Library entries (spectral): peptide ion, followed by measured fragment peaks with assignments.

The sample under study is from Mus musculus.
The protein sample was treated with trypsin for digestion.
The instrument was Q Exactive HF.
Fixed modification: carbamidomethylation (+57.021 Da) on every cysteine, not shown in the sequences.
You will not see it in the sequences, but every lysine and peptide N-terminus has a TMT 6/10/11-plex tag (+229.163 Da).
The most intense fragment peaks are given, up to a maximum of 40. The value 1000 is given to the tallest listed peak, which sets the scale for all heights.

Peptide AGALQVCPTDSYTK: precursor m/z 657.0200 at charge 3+
101.07   142 = immonium Q, 110.07   686, 120.08   121, 133.04   236 = immonium C(cam)
136.08   203 = immonium Y, 171.11   101 = int. PT-CO, 175.12   122, 176.16   76
199.11   74 = int. PT, 230.17   956 = tag ion, 344.69   288, 358.23   93 = b2
358.69   149, 376.28   700 = y1, 401.27   109 = a3, 415.71   175
416.25   198, 429.27   614 = b3, 464.71   98, 473.22   405
473.33   77, 477.32   369 = y2, 489.36   234, 514.36   93 = a4
542.35   567 = b4, 559.38   142, 579.31   340, 618.40   252
640.39   132 = y3, 642.41   153 = a5, 670.41   1000 = b5, 686.35   149
717.47   86, 727.42   212 = y4, 741.48   77 = a6, 769.48   201 = b6
842.45   150 = y5, 929.51   74 = b7, 943.49   93 = y6, 1040.54   165 = y7
Confidence in the match: 99%

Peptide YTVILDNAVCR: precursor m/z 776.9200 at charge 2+
110.07   96, 133.04   62 = immonium C(cam), 143.12   134, 158.09   68 = y1-NH3
175.12   239 = y1, 186.15   68, 188.16   98, 230.17   1000 = tag ion
286.14   78, 318.12   184 = y2-NH3, 343.25   64, 365.24   156 = a1
376.28   180, 393.23   195 = b1, 429.79   62, 433.30   79
443.79   144, 465.31   58, 479.31   164, 494.28   256 = b2
513.34   60, 514.34   87, 521.86   78, 535.85   139
565.36   60 = a3, 593.35   302 = b3, 602.27   90 = y5-NH3, 619.30   585 = y5
680.40   67, 706.44   285 = b4, 732.45   62, 734.33   65 = y6
819.52   71 = b5, 847.41   68 = y7, 934.55   183 = b6, 960.49   82 = y8
1048.58   71 = b7, 1160.61   96 = y10, 1395.71   133, 1398.72   124
Confidence in the match: 90%

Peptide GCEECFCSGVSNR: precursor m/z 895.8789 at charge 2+
112.09   129 = immonium R-NH3, 120.08   316 = immonium F, 133.04   230 = immonium C(cam), 158.09   174 = y1-NH3
175.12   479 = y1, 186.15   128, 188.16   149, 202.08   120 = int. SN
230.17   1000 = tag ion, 255.11   117, 272.14   158 = y2-NH3, 287.19   189 = b1
359.17   124 = y3-NH3, 376.19   135 = y3, 419.23   220 = a2, 433.30   117
447.22   232 = b2, 532.28   118 = y5, 548.27   262 = a3, 576.27   268 = b3
619.32   139 = y6, 645.38   107, 677.31   130 = a4, 705.31   419 = b4
774.33   162, 779.35   121 = y7, 837.35   244 = a5, 859.47   175
865.34   464 = b5, 926.41   109 = y8, 984.41   179 = a6, 1012.41   250 = b6
1086.44   183 = y9, 1144.45   123 = a7, 1172.44   140 = b7, 1215.49   120 = y10
1316.49   213 = b9, 1616.60   159, 1632.63   117, 1633.62   294
Confidence in the match: 99%

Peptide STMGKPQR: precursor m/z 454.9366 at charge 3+
104.05   77 = immonium M, 110.07   145, 112.09   124 = immonium R-NH3, 115.09   100
116.07   103, 158.09   127 = y1-NH3, 173.15   55, 175.12   604 = y1
176.16   59, 188.16   95, 226.12   204, 230.17   1000 = tag ion
248.18   91, 286.15   62 = y2-NH3, 289.21   69 = a1, 292.21   78
317.20   80 = b1, 366.18   114, 376.28   85, 383.20   183 = y3-NH3
400.23   158 = y3, 415.29   93, 418.25   152 = b2, 468.29   399
482.29   471 = b5^2+, 523.80   71 = y7^2+, 549.29   64 = b3, 567.32   104
594.82   72, 602.84   187, 603.34   351, 606.31   93 = b4
623.34   242, 806.44   81, 808.45   69, 1046.54   135
1048.54   198, 1050.55   99, 1052.56   94, 1054.56   111
Confidence in the match: 99%

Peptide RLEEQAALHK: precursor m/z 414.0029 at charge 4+
101.07   54 = immonium Q, 102.06   66 = immonium E, 110.07   1000 = immonium H, 156.08   76
214.62   30, 230.17   357 = tag ion, 234.17   35, 249.19   40
251.15   30 = int. LH, 257.17   298 = y2^2+, 272.17   36, 300.71   46
314.70   82 = b3^2+, 331.25   41, 365.23   136, 369.24   66
376.28   729 = y1, 379.22   235 = b4^2+, 387.74   207, 429.26   385
442.75   32, 443.25   714 = b5^2+, 454.33   35, 464.77   376
478.28   34, 478.77   386 = b6^2+, 482.33   56 = b2-NH3, 500.29   114
513.34   250 = y2, 514.29   138 = b7^2+, 611.37   76 = b3-NH3, 626.42   37 = y3
740.42   68 = b4-NH3, 757.44   84 = b4, 868.47   28 = b5-NH3, 885.50   106 = b5
928.55   87 = a6, 956.54   87 = b6, 999.58   98 = a7, 1027.58   70 = b7
Confidence in the match: 99%